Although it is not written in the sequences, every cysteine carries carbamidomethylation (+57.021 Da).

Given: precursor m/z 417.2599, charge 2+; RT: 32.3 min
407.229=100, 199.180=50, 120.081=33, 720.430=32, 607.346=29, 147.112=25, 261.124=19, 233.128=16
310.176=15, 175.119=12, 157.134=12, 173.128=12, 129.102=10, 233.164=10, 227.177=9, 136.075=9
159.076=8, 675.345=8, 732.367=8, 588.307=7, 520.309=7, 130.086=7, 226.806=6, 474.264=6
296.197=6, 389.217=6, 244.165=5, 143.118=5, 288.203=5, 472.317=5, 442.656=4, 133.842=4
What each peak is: y(1)-18 at 129.102 | y(1)-17 at 130.086 | imm Y at 136.075 | y(1) at 147.112 | a(2) at 199.180 | b(2) at 227.177 | internal PY-28 at 233.128 | internal PY at 261.124 | b(3)-18 at 296.197 | y(2) at 310.176 | y(3)-18 at 389.217 | y(3) at 407.229 | y(4) at 520.309 | y(5) at 607.346 | y(6) at 720.430
Proposed peptide: ILSLPYK
How sure: secure, 99%
Also possible: none in contention
Chemical formula: C41H68N8O10
Precursor mass error: -0.7 ppm
Bond coverage: 6 of 6
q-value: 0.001
Measured neutral mass: 832.505 Da

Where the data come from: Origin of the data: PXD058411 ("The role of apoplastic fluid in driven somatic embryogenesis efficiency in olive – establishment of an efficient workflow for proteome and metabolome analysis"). organism=Olea europaea subsp. europaea. Proteolysis: trypsin. Note that the instrument was Orbitrap Exploris 240.